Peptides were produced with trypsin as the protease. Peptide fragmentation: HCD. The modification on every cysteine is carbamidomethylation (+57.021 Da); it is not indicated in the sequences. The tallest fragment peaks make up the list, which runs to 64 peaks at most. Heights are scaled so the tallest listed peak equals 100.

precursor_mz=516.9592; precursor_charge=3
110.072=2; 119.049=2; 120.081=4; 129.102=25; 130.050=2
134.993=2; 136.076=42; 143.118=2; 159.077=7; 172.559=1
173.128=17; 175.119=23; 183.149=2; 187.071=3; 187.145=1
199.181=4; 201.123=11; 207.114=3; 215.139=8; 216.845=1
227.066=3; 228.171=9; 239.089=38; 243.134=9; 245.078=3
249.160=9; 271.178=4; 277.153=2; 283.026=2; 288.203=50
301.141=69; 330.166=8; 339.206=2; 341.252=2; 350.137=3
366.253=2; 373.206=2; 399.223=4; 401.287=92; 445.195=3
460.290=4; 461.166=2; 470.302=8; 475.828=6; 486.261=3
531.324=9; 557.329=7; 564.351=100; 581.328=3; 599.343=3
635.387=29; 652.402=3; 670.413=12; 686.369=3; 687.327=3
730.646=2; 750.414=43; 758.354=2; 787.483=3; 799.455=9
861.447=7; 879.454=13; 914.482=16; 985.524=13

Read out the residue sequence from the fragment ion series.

Precursor m/z 516.9592 at 3+ works out to 1547.856 Da neutral mass.

Take water plus a proton (19.018) as the start and read the y series from the C-terminus:
y1 175.119: +156.101 = R
y2 288.203: +113.084 = L/I
y3 401.287: +113.084 = L/I
y4 564.351: +163.064 = Y
y5 635.387: +71.036 = A
y6 750.414: +115.027 = D
y7 879.454: +129.040 = E
The gap from the last y ion to the whole peptide (MH+) is 669.41, which corresponds to a gap of unknown composition

b ions in order from the N-terminus, measured from a proton (1.007):
b2 228.171: +227.164 = a gap consistent with K + V
b3 341.252: +113.081 = L/I
b4 470.302: +129.050 = E
b5 557.329: +87.027 = S
b6 670.413: +113.084 = L/I
b7 799.455: +129.042 = E
b8 914.482: +115.027 = D
b9 985.524: +71.042 = A

Together the steps give {227.164}LESLEDAYLLR, with each open stretch written as its mass. Each L may be isoleucine.

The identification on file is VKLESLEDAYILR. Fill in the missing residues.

VK weighs 227.163, for the gap of 227.164.
Peptide mass: 1547.856 Da (calculated).

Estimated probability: 98%
Assignments: y1+ 175.119 | y2+ 288.203 | y3+ 401.287 | y4+ 564.351 | y5+ 635.387 | y6+ 750.414 | y7+ 879.454 | b2+ 228.171 | b3+ 341.252 | b4+ 470.302 | b5+ 557.329 | b6+ 670.413 | b7+ 799.455 | b8+ 914.482 | b9+ 985.524 | y2-NH3+ 271.178 | y7-H2O+ 861.447 | b6-H2O+ 652.402 | internal-DA-CO 159.077 | internal-SL-CO 173.128 | internal-DA 187.071 | internal-SL 201.123 | internal-LE-CO 215.139 | internal-ED-H2O 227.066 | internal-LE 243.134 | internal-ED 245.078 | internal-YI-CO 249.160 | internal-YI 277.153 | internal-LES 330.166 | internal-DAY 350.137 | internal-SLED 445.195 | imm Y 136.076